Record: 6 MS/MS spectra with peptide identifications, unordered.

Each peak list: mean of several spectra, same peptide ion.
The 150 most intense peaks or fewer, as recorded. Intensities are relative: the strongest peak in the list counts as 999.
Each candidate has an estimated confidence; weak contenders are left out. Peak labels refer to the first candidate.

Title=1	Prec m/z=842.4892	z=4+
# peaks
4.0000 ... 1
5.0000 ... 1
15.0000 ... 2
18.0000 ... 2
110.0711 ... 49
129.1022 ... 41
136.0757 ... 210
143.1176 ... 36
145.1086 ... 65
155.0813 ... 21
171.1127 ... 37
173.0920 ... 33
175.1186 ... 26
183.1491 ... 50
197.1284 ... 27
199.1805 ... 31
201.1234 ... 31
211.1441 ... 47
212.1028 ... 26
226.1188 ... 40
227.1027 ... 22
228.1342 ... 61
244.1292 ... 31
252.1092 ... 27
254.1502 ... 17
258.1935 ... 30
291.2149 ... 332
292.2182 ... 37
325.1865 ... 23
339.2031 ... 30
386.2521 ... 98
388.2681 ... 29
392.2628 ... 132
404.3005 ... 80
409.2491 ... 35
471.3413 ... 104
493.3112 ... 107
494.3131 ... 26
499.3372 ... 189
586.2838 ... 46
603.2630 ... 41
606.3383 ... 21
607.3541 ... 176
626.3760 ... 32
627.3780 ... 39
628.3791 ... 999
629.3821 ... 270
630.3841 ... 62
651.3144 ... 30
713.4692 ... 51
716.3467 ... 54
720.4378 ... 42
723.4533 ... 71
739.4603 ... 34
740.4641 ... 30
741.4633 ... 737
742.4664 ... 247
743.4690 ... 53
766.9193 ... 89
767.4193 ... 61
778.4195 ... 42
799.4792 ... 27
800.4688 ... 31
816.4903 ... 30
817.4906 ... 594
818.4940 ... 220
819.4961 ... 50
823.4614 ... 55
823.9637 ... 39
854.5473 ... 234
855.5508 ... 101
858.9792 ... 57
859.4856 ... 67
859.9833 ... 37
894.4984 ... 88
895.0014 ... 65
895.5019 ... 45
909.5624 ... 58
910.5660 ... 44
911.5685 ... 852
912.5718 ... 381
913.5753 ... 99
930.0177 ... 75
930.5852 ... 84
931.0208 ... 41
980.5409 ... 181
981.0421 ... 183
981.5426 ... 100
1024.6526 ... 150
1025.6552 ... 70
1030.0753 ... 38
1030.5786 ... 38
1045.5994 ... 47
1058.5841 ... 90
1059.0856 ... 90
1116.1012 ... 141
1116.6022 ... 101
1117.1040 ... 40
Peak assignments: [(291.2149, "y1 +K(itraq4)"), (392.2628, "y2 +T"), (493.3112, "y3 +T"), (607.3541, "y4 +N"), (720.4378, "y5 +L"), (817.4906, "y6 +P"), (409.2491, "y6^2"), (1045.5994, "y8 +DI"), (766.9193, "y12^2"), (823.4614, "y13^2 +I"), (858.9792, "y14^2 +A"), (894.4984, "y15^2 +A"), (930.0177, "y16^2 +A"), (980.5409, "y17^2 +T"), (1030.0753, "y18^2 +V"), (1058.5841, "y19^2 +G"), (258.1935, "b1 +(itraq4)-I"), (386.2521, "b3 +AG"), (499.3372, "b4 +L"), (628.3791, "b5 +E"), (741.4633, "b6 +L"), (854.5473, "b7 +L"), (911.5685, "b8 +G"), (1024.6526, "b9 +I"), (799.4792, "y6-H2O"), (800.4688, "y6-NH3"), (723.4533, "b6-H2O"), (471.3413, "a4"), (713.4692, "a6"), (143.1176, "internal GL-CO"), (155.0813, "internal TA-H2O"), (171.1127, "internal GL"), (173.0920, "internal TA"), (183.1491, "internal IP-CO"), (201.1234, "internal VT"), (211.1441, "internal IP"), (226.1188, "internal TAA-H2O"), (228.1342, "internal IN"), (244.1292, "internal TAA"), (252.1092, "internal HN"), (325.1865, "internal PLN"), (110.0711, "imm H"), (145.1086, "tag ion"), (292.2182, "y1 13C"), (494.3131, "y3 13C"), (629.3821, "b5 13C"), (630.3841, "b5 13C2"), (742.4664, "b6 13C"), (743.4690, "b6 13C2"), (767.4193, "y12^2 13C"), (818.4940, "y6 13C"), (819.4961, "y6 13C2"), (823.9637, "y13^2 13C"), (855.5508, "b7 13C"), (859.4856, "y14^2 13C"), (859.9833, "y14^2 13C2"), (895.0014, "y15^2 13C"), (895.5019, "y15^2 13C2"), (912.5718, "b8 13C"), (913.5753, "b8 13C2"), (981.0421, "y17^2 13C"), (981.5426, "y17^2 13C2"), (1025.6552, "b9 13C"), (1030.5786, "y18^2 13C"), (1059.0856, "y19^2 13C")]
Putative peptide: (itraq4)-IAGLELLGIINGVTAAAIHNVHDIPLNTTK(itraq4), high, 99%
PTMs: an iTRAQ 4-plex tag on the N-terminus and an iTRAQ 4-plex tag on K30; Intensity explained: 86%

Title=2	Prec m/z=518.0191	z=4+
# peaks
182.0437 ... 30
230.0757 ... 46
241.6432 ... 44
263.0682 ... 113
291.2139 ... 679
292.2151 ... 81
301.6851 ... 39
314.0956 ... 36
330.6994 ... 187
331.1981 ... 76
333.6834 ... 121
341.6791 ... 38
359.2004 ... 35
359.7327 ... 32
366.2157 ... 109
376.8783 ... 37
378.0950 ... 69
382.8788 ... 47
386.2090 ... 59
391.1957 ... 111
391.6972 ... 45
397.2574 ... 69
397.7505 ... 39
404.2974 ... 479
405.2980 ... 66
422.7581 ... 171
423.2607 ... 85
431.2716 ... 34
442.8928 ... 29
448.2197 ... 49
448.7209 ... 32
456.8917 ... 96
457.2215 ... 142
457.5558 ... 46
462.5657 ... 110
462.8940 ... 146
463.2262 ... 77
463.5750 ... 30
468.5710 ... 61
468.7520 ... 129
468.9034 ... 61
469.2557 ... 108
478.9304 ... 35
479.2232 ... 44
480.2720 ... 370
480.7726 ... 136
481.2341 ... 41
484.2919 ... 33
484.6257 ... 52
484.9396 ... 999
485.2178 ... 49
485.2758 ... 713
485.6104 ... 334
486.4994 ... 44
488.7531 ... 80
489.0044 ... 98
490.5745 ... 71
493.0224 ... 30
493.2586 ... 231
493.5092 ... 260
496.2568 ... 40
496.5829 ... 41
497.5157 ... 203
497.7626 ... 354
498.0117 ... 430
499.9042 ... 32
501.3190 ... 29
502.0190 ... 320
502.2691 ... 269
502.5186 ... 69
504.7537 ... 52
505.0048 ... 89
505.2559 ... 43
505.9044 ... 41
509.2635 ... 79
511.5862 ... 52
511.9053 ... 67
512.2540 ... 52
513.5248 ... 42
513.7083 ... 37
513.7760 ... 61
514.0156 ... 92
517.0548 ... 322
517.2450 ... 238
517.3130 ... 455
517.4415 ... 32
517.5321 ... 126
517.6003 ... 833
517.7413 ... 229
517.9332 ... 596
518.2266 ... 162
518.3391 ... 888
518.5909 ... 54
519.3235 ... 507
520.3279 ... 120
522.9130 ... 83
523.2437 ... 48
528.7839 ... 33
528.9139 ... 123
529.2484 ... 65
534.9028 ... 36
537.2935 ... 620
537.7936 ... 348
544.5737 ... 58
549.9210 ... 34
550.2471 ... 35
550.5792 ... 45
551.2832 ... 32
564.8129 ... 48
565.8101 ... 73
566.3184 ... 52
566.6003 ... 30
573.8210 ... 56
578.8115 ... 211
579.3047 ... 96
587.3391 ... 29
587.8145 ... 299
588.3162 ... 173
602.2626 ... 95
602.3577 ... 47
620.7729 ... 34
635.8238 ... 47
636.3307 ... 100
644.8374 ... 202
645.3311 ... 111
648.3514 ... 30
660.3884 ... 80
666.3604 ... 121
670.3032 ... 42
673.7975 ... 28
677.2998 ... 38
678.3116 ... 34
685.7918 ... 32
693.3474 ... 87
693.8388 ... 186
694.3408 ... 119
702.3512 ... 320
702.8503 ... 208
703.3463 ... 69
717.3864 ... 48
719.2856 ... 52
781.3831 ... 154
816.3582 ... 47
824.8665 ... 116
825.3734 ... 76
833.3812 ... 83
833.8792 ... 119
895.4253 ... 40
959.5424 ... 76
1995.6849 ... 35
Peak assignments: [(291.2139, "y1 +K(itraq4)"), (404.2974, "y2 +L"), (666.3604, "y4 +M(ox)D"), (333.6834, "y4^2"), (781.3831, "y5 +D"), (391.1957, "y5^2"), (895.4253, "y6 +N"), (448.2197, "y6^2"), (660.3884, "b3 +(itraq4)-K(itraq4)QD"), (330.6994, "b3^2"), (366.2157, "b4^2 +A"), (422.7581, "b5^2 +L"), (959.5424, "b6 +D"), (480.2720, "b6^2"), (537.2935, "b7^2 +N"), (587.8145, "b8^2 +T"), (644.8374, "b9^2 +N"), (702.3512, "b10^2 +D"), (833.3812, "b12^2 +M(ox)D"), (501.3190, "y3-H2O"), (602.3577, "y4-CH4SO"), (648.3514, "y4-H2O"), (301.6851, "y4-CH4SO^2"), (717.3864, "y5-CH4SO"), (359.2004, "y5-CH4SO^2"), (528.7839, "b7-NH3^2"), (578.8115, "b8-H2O^2"), (579.3047, "b8-NH3^2"), (636.3307, "b9-NH3^2"), (693.3474, "b10-H2O^2"), (693.8388, "b10-NH3^2"), (824.8665, "b12-NH3^2"), (502.0190, "parent-CH4SO^4"), (230.0757, "internal DN"), (263.0682, "internal DM(ox)"), (378.0950, "internal DM(ox)D"), (292.2151, "y1 13C"), (331.1981, "b3^2 13C"), (391.6972, "y5^2 13C"), (405.2980, "y2 13C"), (423.2607, "b5^2 13C"), (448.7209, "y6^2 13C"), (480.7726, "b6^2 13C"), (502.2691, "parent-CH4SO^4 13C"), (502.5186, "parent-CH4SO^4 13C2"), (537.7936, "b7^2 13C"), (588.3162, "b8^2 13C"), (645.3311, "b9^2 13C"), (694.3408, "b10-NH3^2 13C"), (702.8503, "b10^2 13C"), (703.3463, "b10^2 13C2"), (825.3734, "b12-NH3^2 13C"), (833.8792, "b12^2 13C")]
Putative peptide: (itraq4)-K(itraq4)QDALDNTNDM(ox)DLK(itraq4), high, 99%
PTMs: an iTRAQ 4-plex tag on the N-terminus, an iTRAQ 4-plex tag on K1, oxidation on M11 and an iTRAQ 4-plex tag on K14; Intensity explained: 39%

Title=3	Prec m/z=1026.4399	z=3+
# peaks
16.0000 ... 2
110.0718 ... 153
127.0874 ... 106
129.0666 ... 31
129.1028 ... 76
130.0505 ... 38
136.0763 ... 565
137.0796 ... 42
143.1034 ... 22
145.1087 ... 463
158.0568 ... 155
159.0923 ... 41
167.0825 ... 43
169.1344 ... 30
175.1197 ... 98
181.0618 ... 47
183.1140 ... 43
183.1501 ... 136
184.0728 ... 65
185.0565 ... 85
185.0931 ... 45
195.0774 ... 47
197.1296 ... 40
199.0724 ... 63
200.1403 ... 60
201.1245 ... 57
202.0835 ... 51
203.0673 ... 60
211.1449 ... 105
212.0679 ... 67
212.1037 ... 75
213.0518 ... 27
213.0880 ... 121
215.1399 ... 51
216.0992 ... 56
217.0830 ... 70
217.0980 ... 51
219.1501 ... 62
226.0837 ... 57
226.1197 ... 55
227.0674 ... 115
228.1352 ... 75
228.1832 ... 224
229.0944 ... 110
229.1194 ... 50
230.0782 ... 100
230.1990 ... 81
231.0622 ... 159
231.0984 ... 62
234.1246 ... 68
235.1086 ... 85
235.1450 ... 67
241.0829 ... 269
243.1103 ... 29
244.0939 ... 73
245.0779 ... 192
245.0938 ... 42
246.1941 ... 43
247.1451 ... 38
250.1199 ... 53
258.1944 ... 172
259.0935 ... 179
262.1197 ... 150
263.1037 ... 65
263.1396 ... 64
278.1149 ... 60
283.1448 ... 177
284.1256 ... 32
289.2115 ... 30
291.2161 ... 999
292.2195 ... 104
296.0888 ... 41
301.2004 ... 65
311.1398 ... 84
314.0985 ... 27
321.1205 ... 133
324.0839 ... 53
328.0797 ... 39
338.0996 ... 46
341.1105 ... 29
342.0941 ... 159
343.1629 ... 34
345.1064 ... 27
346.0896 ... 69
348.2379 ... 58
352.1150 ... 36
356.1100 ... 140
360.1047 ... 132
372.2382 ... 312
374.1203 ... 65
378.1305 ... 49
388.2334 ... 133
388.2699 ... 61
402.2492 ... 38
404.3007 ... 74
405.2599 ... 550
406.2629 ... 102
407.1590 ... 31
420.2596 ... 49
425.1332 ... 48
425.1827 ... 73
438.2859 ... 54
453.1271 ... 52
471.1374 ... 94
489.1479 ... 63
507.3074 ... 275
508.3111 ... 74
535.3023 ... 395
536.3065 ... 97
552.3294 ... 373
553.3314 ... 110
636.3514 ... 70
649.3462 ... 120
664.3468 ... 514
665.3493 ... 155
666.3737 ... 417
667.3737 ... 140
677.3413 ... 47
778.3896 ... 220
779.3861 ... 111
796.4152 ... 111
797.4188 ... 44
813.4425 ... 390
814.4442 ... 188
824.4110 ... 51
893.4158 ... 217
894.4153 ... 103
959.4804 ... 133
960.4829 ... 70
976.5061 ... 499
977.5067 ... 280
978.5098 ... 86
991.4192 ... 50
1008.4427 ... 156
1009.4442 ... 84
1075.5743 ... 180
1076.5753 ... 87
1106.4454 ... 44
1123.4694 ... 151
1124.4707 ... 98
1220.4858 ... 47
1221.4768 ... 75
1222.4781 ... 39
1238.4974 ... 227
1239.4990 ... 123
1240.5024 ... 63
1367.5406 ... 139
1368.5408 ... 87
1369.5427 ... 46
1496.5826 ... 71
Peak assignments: [(291.2161, "y1 +K(itraq4)"), (405.2599, "y2 +N"), (552.3294, "y3 +F"), (666.3737, "y4 +N"), (813.4425, "y5 +F"), (976.5061, "y6 +Y"), (1075.5743, "y7 +V"), (258.1944, "b1 +(itraq4)-I"), (372.2382, "b2 +N"), (535.3023, "b3 +Y"), (664.3468, "b4 +E"), (778.3896, "b5 +N"), (893.4158, "b6 +D"), (1008.4427, "b7 +D"), (1123.4694, "b8 +D"), (1238.4974, "b9 +D"), (1367.5406, "b10 +E"), (1496.5826, "b11 +E"), (388.2334, "y2-NH3"), (649.3462, "y4-NH3"), (796.4152, "y5-NH3"), (959.4804, "y6-NH3"), (991.4192, "b7-NH3"), (1106.4454, "b8-NH3"), (1220.4858, "b9-H2O"), (1221.4768, "b9-NH3"), (230.1990, "a1"), (507.3074, "a3"), (636.3514, "a4"), (202.0835, "internal ND-CO"), (203.0673, "internal DD-CO"), (216.0992, "internal EN-CO"), (217.0830, "internal DE-CO"), (219.1501, "internal FV-CO"), (226.0837, "internal EN-H2O"), (227.0674, "internal DE-H2O"), (230.0782, "internal ND"), (231.0622, "internal DD"), (231.0984, "internal EE-CO"), (234.1246, "internal FN-CO"), (235.1086, "internal DF-CO"), (235.1450, "internal VY-CO"), (241.0829, "internal EE-H2O"), (244.0939, "internal EN"), (245.0779, "internal DE"), (247.1451, "internal FV"), (250.1199, "internal NY-CO"), (259.0935, "internal EE"), (262.1197, "internal FN"), (263.1037, "internal DF"), (263.1396, "internal VY"), (278.1149, "internal NY"), (283.1448, "internal YF-CO"), (311.1398, "internal YF"), (342.0941, "internal DDE-H2O"), (345.1064, "internal NDD"), (346.0896, "internal DDD"), (356.1100, "internal DEE-H2O"), (360.1047, "internal DDE"), (374.1203, "internal DEE"), (378.1305, "internal DDF"), (407.1590, "internal NYE"), (425.1827, "internal YFN"), (489.1479, "internal DDEE"), (136.0763, "imm Y"), (145.1087, "tag ion"), (137.0796, "imm Y 13C"), (292.2195, "y1 13C"), (406.2629, "y2 13C"), (508.3111, "a3 13C"), (536.3065, "b3 13C"), (553.3314, "y3 13C"), (665.3493, "b4 13C"), (667.3737, "y4 13C"), (779.3861, "b5 13C"), (797.4188, "y5-NH3 13C"), (814.4442, "y5 13C"), (894.4153, "b6 13C"), (960.4829, "y6-NH3 13C"), (977.5067, "y6 13C"), (978.5098, "y6 13C2"), (1009.4442, "b7 13C"), (1076.5753, "y7 13C"), (1124.4707, "b8 13C"), (1222.4781, "b9-NH3 13C"), (1239.4990, "b9 13C"), (1240.5024, "b9 13C2"), (1368.5408, "b10 13C"), (1369.5427, "b10 13C2")]
Putative peptide: (itraq4)-INYENDDDDEEEDDFVYFNFNK(itraq4), high, 99%
PTMs: an iTRAQ 4-plex tag on the N-terminus and an iTRAQ 4-plex tag on K22; Intensity explained: 78%

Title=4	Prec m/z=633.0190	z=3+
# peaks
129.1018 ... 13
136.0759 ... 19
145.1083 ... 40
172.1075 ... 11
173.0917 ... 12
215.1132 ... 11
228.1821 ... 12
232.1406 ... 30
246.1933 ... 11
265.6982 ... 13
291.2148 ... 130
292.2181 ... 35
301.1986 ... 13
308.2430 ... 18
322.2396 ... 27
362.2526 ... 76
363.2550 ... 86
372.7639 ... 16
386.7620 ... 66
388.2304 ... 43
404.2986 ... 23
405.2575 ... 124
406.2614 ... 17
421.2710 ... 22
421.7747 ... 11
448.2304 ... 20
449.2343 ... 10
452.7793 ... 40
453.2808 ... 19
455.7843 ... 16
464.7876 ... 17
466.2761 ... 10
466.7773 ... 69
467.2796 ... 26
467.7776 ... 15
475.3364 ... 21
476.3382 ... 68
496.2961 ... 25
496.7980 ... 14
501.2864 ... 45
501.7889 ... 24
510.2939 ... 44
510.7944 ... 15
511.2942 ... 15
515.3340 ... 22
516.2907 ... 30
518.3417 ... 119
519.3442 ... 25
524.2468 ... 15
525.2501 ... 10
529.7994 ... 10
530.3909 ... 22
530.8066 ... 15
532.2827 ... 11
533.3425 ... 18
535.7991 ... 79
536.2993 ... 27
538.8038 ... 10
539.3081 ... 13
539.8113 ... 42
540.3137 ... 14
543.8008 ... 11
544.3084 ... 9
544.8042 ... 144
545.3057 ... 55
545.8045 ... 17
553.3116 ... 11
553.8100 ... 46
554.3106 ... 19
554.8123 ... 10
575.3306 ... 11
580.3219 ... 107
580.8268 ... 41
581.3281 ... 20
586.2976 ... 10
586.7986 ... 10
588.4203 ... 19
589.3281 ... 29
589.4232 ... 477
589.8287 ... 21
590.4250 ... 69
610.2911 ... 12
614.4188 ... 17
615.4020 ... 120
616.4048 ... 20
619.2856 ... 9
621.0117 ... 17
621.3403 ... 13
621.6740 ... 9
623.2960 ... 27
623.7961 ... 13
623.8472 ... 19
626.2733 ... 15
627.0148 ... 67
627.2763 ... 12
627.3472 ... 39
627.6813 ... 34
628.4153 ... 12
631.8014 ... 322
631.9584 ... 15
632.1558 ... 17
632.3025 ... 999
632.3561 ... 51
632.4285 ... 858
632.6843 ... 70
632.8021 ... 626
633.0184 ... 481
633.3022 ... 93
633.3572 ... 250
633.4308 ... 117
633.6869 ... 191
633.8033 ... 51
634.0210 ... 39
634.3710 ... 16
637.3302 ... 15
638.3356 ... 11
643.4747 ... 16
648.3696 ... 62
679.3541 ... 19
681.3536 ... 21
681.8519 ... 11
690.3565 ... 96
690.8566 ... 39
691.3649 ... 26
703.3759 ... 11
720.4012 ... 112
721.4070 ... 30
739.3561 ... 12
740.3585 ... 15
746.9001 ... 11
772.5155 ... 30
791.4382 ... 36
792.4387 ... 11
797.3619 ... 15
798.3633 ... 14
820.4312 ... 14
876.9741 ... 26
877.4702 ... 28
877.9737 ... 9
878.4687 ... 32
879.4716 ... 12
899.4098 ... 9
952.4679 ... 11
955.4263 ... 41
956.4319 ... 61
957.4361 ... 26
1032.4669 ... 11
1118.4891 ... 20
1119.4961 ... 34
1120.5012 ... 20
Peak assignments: [(291.2148, "y1 +K(itraq4)"), (405.2575, "y2 +N"), (518.3417, "y3 +I"), (720.4012, "y5 +SD"), (791.4382, "y6 +A"), (878.4687, "y7 +S"), (820.4312, "y12^2"), (530.3909, "b2 +(itraq4)-LK(itraq4)"), (265.6982, "b2^2"), (643.4747, "b3 +L"), (322.2396, "b3^2"), (772.5155, "b4 +E"), (386.7620, "b4^2"), (466.7773, "b5^2 +C(cam)"), (510.2939, "b6^2 +S"), (553.8100, "b7^2 +S"), (589.3281, "b8^2 +A"), (690.3565, "b10^2 +SD"), (746.9001, "b11^2 +I"), (388.2304, "y2-NH3"), (703.3759, "y5-NH3"), (501.2864, "b6-H2O^2"), (544.8042, "b7-H2O^2"), (580.3219, "b8-H2O^2"), (681.3536, "b10-H2O^2"), (627.0148, "parent-H2O^3"), (633.0184, "parent^3"), (515.3340, "internal K(itraq4)LE"), (145.1083, "tag ion"), (292.2181, "y1 13C"), (406.2614, "y2 13C"), (467.2796, "b5^2 13C"), (467.7776, "b5^2 13C2"), (501.7889, "b6-H2O^2 13C"), (510.7944, "b6^2 13C"), (511.2942, "b6^2 13C2"), (519.3442, "y3 13C"), (545.3057, "b7-H2O^2 13C"), (545.8045, "b7-H2O^2 13C2"), (554.3106, "b7^2 13C"), (554.8123, "b7^2 13C2"), (580.8268, "b8-H2O^2 13C"), (581.3281, "b8-H2O^2 13C2"), (589.8287, "b8^2 13C"), (627.3472, "parent-H2O^3 13C"), (627.6813, "parent-H2O^3 13C2"), (633.3572, "parent^3 13C"), (633.6869, "parent^3 13C2"), (634.0210, "parent^3 13C3"), (681.8519, "b10-H2O^2 13C"), (690.8566, "b10^2 13C"), (691.3649, "b10^2 13C2"), (721.4070, "y5 13C"), (792.4387, "y6 13C"), (879.4716, "y7 13C")]
Putative peptide: (itraq4)-LK(itraq4)LEC(cam)SSASDINK(itraq4), high, 99%
PTMs: an iTRAQ 4-plex tag on the N-terminus, an iTRAQ 4-plex tag on K2, carbamidomethylation on C5 and an iTRAQ 4-plex tag on K13; Intensity explained: 35%

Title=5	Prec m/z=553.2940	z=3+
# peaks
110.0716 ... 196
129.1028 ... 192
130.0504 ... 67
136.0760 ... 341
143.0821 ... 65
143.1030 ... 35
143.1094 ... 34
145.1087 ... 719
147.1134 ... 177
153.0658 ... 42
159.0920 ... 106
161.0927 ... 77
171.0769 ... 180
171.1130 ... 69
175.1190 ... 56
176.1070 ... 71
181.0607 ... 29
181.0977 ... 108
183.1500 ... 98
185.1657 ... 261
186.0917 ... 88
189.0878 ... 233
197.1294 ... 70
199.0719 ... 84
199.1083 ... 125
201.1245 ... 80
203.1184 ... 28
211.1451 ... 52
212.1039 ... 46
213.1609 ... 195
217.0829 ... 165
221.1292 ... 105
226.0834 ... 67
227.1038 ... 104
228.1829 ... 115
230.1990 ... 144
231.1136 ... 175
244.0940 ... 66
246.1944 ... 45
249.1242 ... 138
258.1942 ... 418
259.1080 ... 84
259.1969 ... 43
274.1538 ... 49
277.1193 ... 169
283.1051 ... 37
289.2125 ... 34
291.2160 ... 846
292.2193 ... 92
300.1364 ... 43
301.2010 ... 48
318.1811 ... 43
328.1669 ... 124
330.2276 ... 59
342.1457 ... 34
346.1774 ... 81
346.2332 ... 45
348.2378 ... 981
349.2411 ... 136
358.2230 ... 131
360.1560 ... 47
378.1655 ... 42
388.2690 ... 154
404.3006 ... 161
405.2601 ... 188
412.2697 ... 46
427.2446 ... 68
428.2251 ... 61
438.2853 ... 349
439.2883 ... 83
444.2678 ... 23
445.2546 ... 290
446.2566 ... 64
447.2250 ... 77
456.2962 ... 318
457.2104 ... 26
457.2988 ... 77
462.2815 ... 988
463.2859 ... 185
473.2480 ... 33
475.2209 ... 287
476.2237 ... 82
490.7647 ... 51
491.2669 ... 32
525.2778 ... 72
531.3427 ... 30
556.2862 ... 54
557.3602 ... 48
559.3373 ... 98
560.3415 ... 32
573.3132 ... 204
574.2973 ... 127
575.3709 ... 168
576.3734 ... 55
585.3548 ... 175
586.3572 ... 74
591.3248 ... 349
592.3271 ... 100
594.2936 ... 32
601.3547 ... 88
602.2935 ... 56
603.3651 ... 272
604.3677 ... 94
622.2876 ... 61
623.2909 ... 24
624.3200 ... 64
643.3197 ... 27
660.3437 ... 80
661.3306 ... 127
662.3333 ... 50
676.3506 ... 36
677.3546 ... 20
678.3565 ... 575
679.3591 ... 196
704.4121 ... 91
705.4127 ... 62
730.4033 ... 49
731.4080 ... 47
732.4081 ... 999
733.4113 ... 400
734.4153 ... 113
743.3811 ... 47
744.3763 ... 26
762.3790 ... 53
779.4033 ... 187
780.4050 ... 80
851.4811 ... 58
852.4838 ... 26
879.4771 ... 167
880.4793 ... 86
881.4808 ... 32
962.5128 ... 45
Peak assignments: [(291.2160, "y1 +K(itraq4)"), (348.2378, "y2 +G"), (462.2815, "y3 +N"), (591.3248, "y4 +E"), (678.3565, "y5 +S"), (779.4033, "y6 +T"), (258.1942, "b1 +(itraq4)-L"), (456.2962, "b3 +PT"), (603.3651, "b4 +F"), (732.4081, "b5 +E"), (879.4771, "b6 +F"), (330.2276, "y2-H2O"), (444.2678, "y3-H2O"), (445.2546, "y3-NH3"), (573.3132, "y4-H2O"), (574.2973, "y4-NH3"), (660.3437, "y5-H2O"), (661.3306, "y5-NH3"), (762.3790, "y6-NH3"), (643.3197, "y10-H2O^2"), (438.2853, "b3-H2O"), (585.3548, "b4-H2O"), (962.5128, "b7-H2O"), (230.1990, "a1"), (575.3709, "a4"), (704.4121, "a5"), (851.4811, "a6"), (161.0927, "internal TS-CO"), (171.0769, "internal TS-H2O"), (171.1130, "internal PT-CO"), (181.0977, "internal PT-H2O"), (189.0878, "internal TS"), (199.0719, "internal SE-H2O"), (199.1083, "internal PT"), (217.0829, "internal SE"), (221.1292, "internal TF-CO"), (226.0834, "internal EN-H2O"), (231.1136, "internal TF-H2O"), (244.0940, "internal EN"), (249.1242, "internal TF"), (259.1080, "internal FE-H2O"), (277.1193, "internal FE"), (328.1669, "internal PTF-H2O"), (346.1774, "internal PTF"), (360.1560, "internal TFE-H2O"), (378.1655, "internal TFE"), (475.2209, "internal PTFE"), (622.2876, "internal PTFEF"), (145.1087, "tag ion"), (259.1969, "b1 13C"), (292.2193, "y1 13C"), (349.2411, "y2 13C"), (439.2883, "b3-H2O 13C"), (446.2566, "y3-NH3 13C"), (457.2988, "b3 13C"), (463.2859, "y3 13C"), (476.2237, "internal PTFE 13C"), (576.3734, "a4 13C"), (586.3572, "b4-H2O 13C"), (592.3271, "y4 13C"), (604.3677, "b4 13C"), (623.2909, "internal PTFEF 13C"), (662.3333, "y5-NH3 13C"), (679.3591, "y5 13C"), (705.4127, "a5 13C"), (733.4113, "b5 13C"), (734.4153, "b5 13C2"), (780.4050, "y6 13C"), (852.4838, "a6 13C"), (880.4793, "b6 13C"), (881.4808, "b6 13C2")]
Putative peptide: (itraq4)-LPTFEFTSENGK(itraq4), high, 99%
PTMs: an iTRAQ 4-plex tag on the N-terminus and an iTRAQ 4-plex tag on K12; Intensity explained: 74%

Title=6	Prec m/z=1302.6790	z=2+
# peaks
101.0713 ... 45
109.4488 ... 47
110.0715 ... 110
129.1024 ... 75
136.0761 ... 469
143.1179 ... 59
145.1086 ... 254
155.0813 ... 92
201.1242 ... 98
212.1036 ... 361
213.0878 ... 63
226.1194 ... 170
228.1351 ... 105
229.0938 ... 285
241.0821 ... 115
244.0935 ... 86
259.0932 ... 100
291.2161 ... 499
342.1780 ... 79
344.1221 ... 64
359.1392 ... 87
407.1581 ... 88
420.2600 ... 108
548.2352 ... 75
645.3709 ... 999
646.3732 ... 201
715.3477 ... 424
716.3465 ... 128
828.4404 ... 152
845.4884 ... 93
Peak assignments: [(291.2161, "y1 +K(itraq4)"), (420.2600, "y2 +E"), (645.3709, "y4 +PQ"), (845.4884, "y6 +SL"), (715.3477, "b5"), (828.4404, "b6 +I"), (201.1242, "internal IS"), (226.1194, "internal PQ"), (228.1351, "internal LN"), (229.0938, "internal NN"), (244.0935, "internal QD"), (342.1780, "internal LNN"), (344.1221, "internal NND"), (101.0713, "imm Q"), (145.1086, "tag ion"), (646.3732, "y4 13C"), (716.3465, "b5 13C")]
Putative peptide: (itraq4)-INNNDISLNNQDIFSLPQEK(itraq4), fairly high, 90%
PTMs: an iTRAQ 4-plex tag on the N-terminus and an iTRAQ 4-plex tag on K20; Intensity explained: 69%

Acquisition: Organism(s): Plasmodium falciparum. Peptides were fragmented with HCD.